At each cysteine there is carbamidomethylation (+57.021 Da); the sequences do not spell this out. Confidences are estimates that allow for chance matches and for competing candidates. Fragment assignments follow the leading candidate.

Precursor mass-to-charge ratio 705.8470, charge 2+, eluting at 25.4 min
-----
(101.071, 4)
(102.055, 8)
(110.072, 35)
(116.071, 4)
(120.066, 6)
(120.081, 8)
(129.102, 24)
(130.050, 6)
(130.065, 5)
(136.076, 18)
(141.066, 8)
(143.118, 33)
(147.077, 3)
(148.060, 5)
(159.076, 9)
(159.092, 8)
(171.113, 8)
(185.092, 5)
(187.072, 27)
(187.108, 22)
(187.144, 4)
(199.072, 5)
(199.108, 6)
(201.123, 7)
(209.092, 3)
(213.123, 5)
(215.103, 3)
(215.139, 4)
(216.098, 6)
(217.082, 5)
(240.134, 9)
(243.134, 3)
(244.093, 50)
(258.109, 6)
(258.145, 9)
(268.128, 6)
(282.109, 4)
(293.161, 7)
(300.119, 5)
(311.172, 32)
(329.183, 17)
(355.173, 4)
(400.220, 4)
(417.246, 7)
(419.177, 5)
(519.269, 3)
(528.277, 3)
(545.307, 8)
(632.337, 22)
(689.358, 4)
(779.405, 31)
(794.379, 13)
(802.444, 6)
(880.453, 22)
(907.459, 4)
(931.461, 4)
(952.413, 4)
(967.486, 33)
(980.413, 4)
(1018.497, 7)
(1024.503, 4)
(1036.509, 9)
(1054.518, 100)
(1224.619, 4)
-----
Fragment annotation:
- 1054.518: y9
- 244.093: b3
- 967.486: y8
- 143.118: internal GI-CO
- 779.405: y6
- 187.072: b2
- 632.337: y5
- 880.453: y7
- 240.134: internal GIS-H2O
- 1036.509: y9-H2O
- 159.076: a2
- 258.145: internal GIS
- 120.081: Imm-F
- 102.055: Imm-E
- 545.307: y4
- 171.113: internal GI
- 201.123: internal IS
- 417.246: y3
- 130.050: y1-H2O
- 216.098: a3
- 148.060: y1
- 101.071: Imm-Q
- 1224.619: y11
- 400.220: y3-NH3
- 528.277: y4-NH3
- 519.269: internal FSQR
- 243.134: y2-H2O
Possible peptides:
1. ADGISSTFSQRIE	99%
Mods: none; Molecular formula: C59H95N17O23; Theoretical neutral mass: 1409.6787 Da; Precursor mass error: +0.5 ppm; Intensity explained: 59%; Observed mass: 1409.679 Da; Order taken from the database: A1-D2, R11-I12

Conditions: The biological source of the sample is Homo sapiens. Sample conditions: strain: EBV-transformed B-lymphoblastoid cell line; material: cells; medium: RPMI with 10% fetal calf serum; extract: HLA-DQ bound peptides, anti-DQ affinity purification and acid elution; method: nano-LC C18, Q Exactive data-dependent acquisition, positive mode. The fragments were produced by HCD.